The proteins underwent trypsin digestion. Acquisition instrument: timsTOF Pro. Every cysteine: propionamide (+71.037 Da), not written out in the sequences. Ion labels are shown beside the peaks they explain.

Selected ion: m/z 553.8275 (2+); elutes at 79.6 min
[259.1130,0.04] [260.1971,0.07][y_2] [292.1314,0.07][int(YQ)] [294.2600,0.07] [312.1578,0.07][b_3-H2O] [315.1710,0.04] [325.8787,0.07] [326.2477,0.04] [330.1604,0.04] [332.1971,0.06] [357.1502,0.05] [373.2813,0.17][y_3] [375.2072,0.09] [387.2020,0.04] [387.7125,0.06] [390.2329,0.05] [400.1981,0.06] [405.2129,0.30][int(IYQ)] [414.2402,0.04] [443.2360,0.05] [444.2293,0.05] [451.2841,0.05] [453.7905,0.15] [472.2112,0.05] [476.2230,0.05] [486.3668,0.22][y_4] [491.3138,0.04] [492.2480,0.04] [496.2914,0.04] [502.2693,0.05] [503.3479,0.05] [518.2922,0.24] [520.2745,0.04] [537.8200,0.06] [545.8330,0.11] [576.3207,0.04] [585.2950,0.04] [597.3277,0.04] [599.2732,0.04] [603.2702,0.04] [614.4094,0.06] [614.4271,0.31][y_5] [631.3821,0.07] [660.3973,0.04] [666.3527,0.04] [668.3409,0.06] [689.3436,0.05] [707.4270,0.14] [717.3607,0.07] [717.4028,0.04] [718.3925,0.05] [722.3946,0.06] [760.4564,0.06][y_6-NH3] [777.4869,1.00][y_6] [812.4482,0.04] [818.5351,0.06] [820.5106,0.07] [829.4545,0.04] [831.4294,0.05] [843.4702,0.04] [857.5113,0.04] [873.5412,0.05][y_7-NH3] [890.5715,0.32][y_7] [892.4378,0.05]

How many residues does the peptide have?
9 residues long.

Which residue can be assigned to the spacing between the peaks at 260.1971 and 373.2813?
The residue matching the gap of 113.0842 is leucine or isoleucine (L/I), residue mass 113.0841.

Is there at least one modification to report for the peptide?
Modifications to report: none.

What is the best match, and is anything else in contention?
DTIYQILLK [confident]

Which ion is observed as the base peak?
m/z 777.4869 represents y_6, namely the last 6 residues (YQILLK), charge 1+.